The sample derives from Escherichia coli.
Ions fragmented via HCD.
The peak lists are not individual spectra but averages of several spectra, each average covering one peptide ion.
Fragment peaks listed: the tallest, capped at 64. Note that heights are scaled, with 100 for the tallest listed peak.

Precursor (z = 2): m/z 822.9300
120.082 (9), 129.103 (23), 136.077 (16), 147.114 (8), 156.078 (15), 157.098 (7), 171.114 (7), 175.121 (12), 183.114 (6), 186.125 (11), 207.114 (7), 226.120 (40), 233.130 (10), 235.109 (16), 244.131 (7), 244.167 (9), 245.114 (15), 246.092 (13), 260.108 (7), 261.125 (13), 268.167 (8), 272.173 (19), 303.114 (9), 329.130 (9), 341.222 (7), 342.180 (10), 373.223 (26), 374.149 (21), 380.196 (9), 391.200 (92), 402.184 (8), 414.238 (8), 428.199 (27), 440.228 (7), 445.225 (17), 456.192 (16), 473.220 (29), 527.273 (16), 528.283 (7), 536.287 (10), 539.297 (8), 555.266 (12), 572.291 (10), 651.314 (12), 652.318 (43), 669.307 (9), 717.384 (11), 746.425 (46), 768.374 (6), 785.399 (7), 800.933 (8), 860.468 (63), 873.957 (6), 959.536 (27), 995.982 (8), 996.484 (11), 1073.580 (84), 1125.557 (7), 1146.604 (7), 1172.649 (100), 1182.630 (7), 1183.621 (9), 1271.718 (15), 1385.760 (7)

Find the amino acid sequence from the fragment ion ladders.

Given a precursor m/z of 822.9300 and a charge of 2+, the neutral mass equals 1643.845 Da.

Start at 19.018 (water plus a proton) and follow the y series from the C-terminus:
y1 175.121: +156.103 = R
y2 272.173: +97.052 = P
y3 373.223: +101.050 = T
y4 536.287: +163.064 = Y
y6 746.425: +210.138 = a gap that fits L/I + P (order open)
y7 860.468: +114.043 = N
y8 959.536: +99.068 = V
y9 1073.580: +114.044 = N
y10 1172.649: +99.069 = V
y11 1271.718: +99.069 = V
y12 1385.760: +114.042 = N
Final y -> MH+: 259.09 = a gap that fits C + R, or M + Q (order open)

In the b series, reading runs from the N-terminus and begins at a proton (1.007):
b? 260.108: +259.101 = a gap that fits C + R, or M + Q (order open)
b? 374.149: +114.041 = N
b? 473.220: +99.071 = V
b? 572.291: +99.071 = V
b? 785.399: +213.108 = a gap that fits G + R, or N + V (order open)

Reading, N- to C-terminus: [gap 259.101]NVVNVN[gap 210.138]YTPR (unresolved stretches are given as masses).

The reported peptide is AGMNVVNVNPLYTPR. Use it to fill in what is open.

The gap of 259.101 is AGM, calculated 259.099.
The gap of 210.138 is PL, calculated 210.137.
Whole peptide: calculated 1643.845 Da, measured 1643.845.

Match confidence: 99%
Matched peaks: 1172.649 [y10], 1073.580 [y9], 860.468 [y7], 746.425 [y6], 473.220 [b5], 959.536 [y8], 373.223 [y3], 374.149 [b4], 272.173 [y2], 445.225 [a5], 136.077 [imm. Y], 456.192 [b5-NH3], 1271.718 [y11], 246.092 [int MN], 175.121 [y1], 555.266 [b6-NH3], 536.287 [y4], 572.291 [b6], 303.114 [int GMN], 669.307 [b7-NH3], 402.184 [int GMNV], 260.108 [b3], 528.283 [y9-H2O++], 785.399 [b8], 1385.760 [y12], 768.374 [b8-NH3]